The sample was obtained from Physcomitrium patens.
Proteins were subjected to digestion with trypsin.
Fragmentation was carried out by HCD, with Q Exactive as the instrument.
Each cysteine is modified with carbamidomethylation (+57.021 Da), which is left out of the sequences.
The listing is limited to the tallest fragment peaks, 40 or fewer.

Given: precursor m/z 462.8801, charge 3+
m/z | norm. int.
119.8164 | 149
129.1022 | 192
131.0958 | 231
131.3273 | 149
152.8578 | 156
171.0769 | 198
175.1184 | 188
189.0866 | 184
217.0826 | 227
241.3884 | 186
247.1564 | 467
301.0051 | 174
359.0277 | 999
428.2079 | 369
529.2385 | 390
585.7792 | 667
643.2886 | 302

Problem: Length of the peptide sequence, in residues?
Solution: Residue count: 11.

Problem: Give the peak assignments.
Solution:
m/z 175.1184: y1 +R
m/z 428.2079: y6^2
m/z 529.2385: y8^2 +SD
m/z 585.7792: y9^2 +I
m/z 643.2886: y10^2 +D
m/z 217.0826: b2 +TD
m/z 189.0866: a2

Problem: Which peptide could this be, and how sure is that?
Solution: {"TDISDEEREHR": "99%"}

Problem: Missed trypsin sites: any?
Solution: Missed after R8; count 1.

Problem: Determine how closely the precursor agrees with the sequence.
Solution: A theoretical m/z of 462.8797 puts the error at +1.0 ppm.

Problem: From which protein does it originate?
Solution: Uncharacterized protein (LOC112286672, A0A2K1K302), residues 108 to 118.

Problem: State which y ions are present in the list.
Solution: y1, y6, y8, y9 and y10.